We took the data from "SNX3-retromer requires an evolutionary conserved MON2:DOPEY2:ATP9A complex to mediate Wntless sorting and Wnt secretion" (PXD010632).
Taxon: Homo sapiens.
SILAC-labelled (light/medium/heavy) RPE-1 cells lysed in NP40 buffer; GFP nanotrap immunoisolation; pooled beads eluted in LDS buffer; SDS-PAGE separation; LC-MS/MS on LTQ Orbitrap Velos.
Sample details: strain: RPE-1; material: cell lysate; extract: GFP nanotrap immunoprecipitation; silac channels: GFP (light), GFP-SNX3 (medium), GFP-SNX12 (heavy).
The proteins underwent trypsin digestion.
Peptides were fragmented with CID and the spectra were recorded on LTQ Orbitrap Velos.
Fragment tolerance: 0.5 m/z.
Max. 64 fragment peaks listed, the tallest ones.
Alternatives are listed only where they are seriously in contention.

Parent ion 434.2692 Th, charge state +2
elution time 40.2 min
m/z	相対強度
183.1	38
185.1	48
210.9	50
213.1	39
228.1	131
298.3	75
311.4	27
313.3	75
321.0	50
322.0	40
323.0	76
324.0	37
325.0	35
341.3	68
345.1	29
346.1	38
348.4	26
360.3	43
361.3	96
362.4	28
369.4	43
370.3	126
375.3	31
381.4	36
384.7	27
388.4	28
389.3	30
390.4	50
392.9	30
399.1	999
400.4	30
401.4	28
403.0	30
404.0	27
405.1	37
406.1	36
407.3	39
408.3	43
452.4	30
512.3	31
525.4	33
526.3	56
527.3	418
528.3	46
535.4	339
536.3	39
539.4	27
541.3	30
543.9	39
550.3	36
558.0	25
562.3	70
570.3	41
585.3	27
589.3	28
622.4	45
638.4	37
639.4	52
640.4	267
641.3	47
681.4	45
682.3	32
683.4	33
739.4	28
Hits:
#1 GAVITQIR[Label:13C(6)15N(4)], high
Modifications: a heavy SILAC label on R8
Chemical formula: C31[13C]6H68N8[15N]4O11
Theoretical neutral mass: 866.5213 Da
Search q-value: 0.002
Protein: Vigilin (HDLBP, Q00341)
Protein's organism: Homo sapiens
Precursor neutral mass: 866.524 Da
Annotation:
y1 185.1
b3 228.1
y2 298.3
b4 341.3
y6-H2O^2 361.3
y6^2 370.3
y4 527.3
y4 13C 528.3
b6 570.3
y5-H2O 622.4
y5 640.4
y5 13C 641.3
b7 683.4
y6 739.4